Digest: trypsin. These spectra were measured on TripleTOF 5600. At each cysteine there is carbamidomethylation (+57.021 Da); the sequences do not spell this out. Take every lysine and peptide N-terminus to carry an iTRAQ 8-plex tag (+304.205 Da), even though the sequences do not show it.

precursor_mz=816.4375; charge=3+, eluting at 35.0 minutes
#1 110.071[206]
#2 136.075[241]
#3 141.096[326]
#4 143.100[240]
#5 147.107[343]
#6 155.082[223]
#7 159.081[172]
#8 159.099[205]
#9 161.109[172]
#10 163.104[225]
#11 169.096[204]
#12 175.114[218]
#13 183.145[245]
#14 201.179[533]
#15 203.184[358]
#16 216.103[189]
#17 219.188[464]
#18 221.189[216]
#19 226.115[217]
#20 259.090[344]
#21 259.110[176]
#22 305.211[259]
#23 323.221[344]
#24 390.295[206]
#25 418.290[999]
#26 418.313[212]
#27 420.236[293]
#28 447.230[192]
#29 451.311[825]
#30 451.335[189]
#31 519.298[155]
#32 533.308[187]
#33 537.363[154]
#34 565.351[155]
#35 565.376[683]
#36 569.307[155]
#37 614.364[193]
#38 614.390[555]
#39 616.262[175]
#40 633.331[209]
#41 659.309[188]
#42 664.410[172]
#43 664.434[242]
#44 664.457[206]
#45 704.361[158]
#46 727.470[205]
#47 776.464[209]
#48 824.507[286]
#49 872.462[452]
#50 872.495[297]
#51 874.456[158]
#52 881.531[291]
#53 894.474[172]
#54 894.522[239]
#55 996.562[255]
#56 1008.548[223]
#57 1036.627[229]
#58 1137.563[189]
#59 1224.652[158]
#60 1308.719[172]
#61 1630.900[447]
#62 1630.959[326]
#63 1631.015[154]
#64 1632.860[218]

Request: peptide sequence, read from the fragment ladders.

The neutral mass calculated from the precursor m/z 816.4375 and charge 3+ is 2446.291 Da.

Beginning at water plus a proton (19.018), read the y ions from the C-terminus:
y1 451.311: +432.293 = K(+304.21)
y2 614.390: +163.079 = Y
y3 727.470: +113.080 = L/I
y4 824.507: +97.037 = P
y5 881.531: +57.024 = G
y6 996.562: +115.031 = D
From the last y ion up to MH+: 1450.74 = an open gap

The b series goes from the N-terminus, and its starting value is a proton (1.007):
b1 418.290: +417.283 = L/I with the terminal +304.21
b2 565.376: +147.086 = F
b3 664.434: +99.058 = V
b5 894.474: +230.040 = a gap consistent with D + D
b7 1137.563: +243.089 = a gap that may be D + Q, or E + N, or G + W (this step gives no order)

Between the cleavages of b 1137.563 and y 996.562, by the precursor mass: 314.18 = an open gap

Result: LFV{230.040}{243.089}{314.18}DGPLYK, incomplete where a mass is shown. Any L could be I.

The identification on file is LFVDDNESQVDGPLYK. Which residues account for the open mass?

- DD: calculated 230.054, observed 230.040
- NE: calculated 243.086, observed 243.089
- SQV: calculated 314.159, observed 314.18
Peptide mass: 2446.284 Da (calculated).

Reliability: very high, 99%
Fragment ions:
- 418.290: b1
- 451.311: y1
- 565.376: b2
- 614.390: y2
- 881.531: y5
- 824.507: y4
- 305.211: whole tag
- 996.562: y6
- 664.434: b3
- 136.075: imm(Y)
- 1008.548: b6
- 390.295: a1
- 727.470: y3
- 1137.563: b7
- 894.474: b5
- 537.363: a2